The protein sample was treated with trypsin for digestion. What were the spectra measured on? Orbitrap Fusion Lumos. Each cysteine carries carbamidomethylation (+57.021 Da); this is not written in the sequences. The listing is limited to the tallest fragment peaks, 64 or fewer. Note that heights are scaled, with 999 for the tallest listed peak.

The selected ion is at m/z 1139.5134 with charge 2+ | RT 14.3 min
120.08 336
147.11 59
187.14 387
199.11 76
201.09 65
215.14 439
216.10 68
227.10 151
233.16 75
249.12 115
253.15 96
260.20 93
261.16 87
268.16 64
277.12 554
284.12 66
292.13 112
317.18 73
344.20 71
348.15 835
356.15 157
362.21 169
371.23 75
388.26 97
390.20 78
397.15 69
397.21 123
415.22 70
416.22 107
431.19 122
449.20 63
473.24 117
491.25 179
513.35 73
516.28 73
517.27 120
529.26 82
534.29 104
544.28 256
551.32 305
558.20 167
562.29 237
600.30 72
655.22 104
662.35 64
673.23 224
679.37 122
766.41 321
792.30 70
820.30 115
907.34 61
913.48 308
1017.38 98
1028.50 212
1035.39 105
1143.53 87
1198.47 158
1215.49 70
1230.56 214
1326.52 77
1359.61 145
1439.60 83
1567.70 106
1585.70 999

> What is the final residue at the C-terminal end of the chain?
Lysine (K).

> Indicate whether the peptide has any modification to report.
No modification to report.

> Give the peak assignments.
120.08,imm F
147.11,y1
187.14,a2
199.11,int. PE-CO
201.09,int. EA
215.14,b2
216.10,int. SQ
227.10,int. PE
233.16,int. LF-CO
249.12,int. FE-CO
260.20,y2
261.16,int. LF
277.12,int. FE
292.13,int. QY
344.20,b3-H2O
348.15,int. FEA
356.15,int. PEE
362.21,b3
371.23,y3-NH3
388.26,y3
390.20,int. LFE
473.24,b4-H2O
491.25,b4
534.29,y4-NH3
544.28,b5-H2O
551.32,y4
558.20,int. PEESD
562.29,b5
662.35,y5-NH3
673.23,int. PEESDD
679.37,y5
766.41,y6
913.48,y7
1028.50,y8
1143.53,y9
1230.56,y10
1359.61,y11
1567.70,y13-H2O
1585.70,y13

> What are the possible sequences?
TLFEAMPEESDDFSQYQLK
Chance of being right: 0.99
Lower-ranked matches: nothing close

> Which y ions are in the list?
y1, y2, y3, y4, y5, y6, y7, y8, y9, y10, y11 and y13.

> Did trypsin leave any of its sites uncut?
It has none.

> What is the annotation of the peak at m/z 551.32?
mz=551.32; ion=y4; description=the last 4 residues (YQLK), charge 1+

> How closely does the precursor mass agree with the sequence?
A theoretical m/z of 1139.5146 puts the error at -1.1 ppm.